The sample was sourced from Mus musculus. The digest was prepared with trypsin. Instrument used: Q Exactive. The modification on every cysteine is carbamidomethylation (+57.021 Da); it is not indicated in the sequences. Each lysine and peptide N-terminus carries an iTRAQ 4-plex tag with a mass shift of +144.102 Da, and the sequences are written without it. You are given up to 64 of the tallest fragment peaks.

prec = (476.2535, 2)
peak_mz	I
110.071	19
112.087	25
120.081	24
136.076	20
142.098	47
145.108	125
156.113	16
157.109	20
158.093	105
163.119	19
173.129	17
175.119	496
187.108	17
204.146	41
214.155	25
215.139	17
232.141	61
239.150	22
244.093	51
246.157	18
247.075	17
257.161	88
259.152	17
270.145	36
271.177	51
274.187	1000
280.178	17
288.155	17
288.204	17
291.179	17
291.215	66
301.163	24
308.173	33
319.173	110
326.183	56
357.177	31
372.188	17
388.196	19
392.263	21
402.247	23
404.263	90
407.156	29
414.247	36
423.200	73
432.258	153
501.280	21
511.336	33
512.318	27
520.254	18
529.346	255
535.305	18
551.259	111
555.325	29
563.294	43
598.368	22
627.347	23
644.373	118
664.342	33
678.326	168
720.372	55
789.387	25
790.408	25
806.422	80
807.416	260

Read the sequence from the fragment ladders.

The neutral mass is 950.492 Da for the 2+ precursor at m/z 476.2535.

y series, C-terminal residue first, counted from water plus a proton (19.018):
y1 175.119: +156.101 = R
y2 274.187: +99.068 = V
y4 520.254: +246.067 = a gap that may be D + M (this step gives no order)
y6 720.372: +200.118 = a gap that may be L/I + S, or T + V (this step gives no order)
Delta mass, final y ion to intact peptide (MH+): 231.13 = S with the terminal +144.10

Starting from a proton (1.007), the b series reads from the N-terminus:
b1 232.141: +231.134 = S with the terminal +144.10
b2 319.173: +87.032 = S
b3 432.258: +113.085 = L/I
b4 563.294: +131.036 = M
b5 678.326: +115.032 = D
From the final b ion to the full peptide (MH+, water subtracted): 255.16 = a gap that may be R + V (this step gives no order)

The peptide that matches is SSIMDVR, with a calculated mass of 950.498 Da. These steps cannot tell L from I.

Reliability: confident, 99%
Ions assigned:
112.09: imm(R-NH3)
145.11: cleaved tag
157.11: y(1)-H2O+
158.09: y(1)-NH3+
175.12: y(1)+
204.15: a(1)+
232.14: b(1)+
247.08: int(MD)
257.16: y(2)-NH3+
274.19: y(2)+
291.18: a(2)+
301.16: b(2)-H2O+
319.17: b(2)+
372.19: y(3)-NH3+
404.26: a(3)+
414.25: b(3)-H2O+
432.26: b(3)+
520.25: y(4)+
535.31: a(4)+
563.29: b(4)+
678.33: b(5)+
720.37: y(6)+